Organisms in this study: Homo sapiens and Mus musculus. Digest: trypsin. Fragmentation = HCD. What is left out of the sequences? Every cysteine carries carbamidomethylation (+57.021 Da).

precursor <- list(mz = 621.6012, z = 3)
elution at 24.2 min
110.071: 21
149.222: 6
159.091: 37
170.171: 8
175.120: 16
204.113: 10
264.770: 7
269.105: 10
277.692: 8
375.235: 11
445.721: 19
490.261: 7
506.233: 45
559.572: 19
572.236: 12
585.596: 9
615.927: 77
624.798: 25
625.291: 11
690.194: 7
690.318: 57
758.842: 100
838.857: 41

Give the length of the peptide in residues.
It contains 14 residues.

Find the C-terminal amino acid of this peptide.
R, arginine.

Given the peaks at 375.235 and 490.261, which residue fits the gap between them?
The two peaks differ by 115.026; this matches aspartate (D), residue mass 115.027.

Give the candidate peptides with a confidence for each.
WCHMTQEERDDSLR (99%)

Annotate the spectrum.
- imm. H, 110.071
- imm. W, 159.091
- y1, 175.120
- int(HM), 269.105
- y3, 375.235
- y7++, 445.721
- y4, 490.261
- y12+++, 506.233
- y13+++, 559.572
- precursor-NH3+++, 615.927
- y10++, 624.798
- y11++, 690.318
- y12++, 758.842
- y13++, 838.857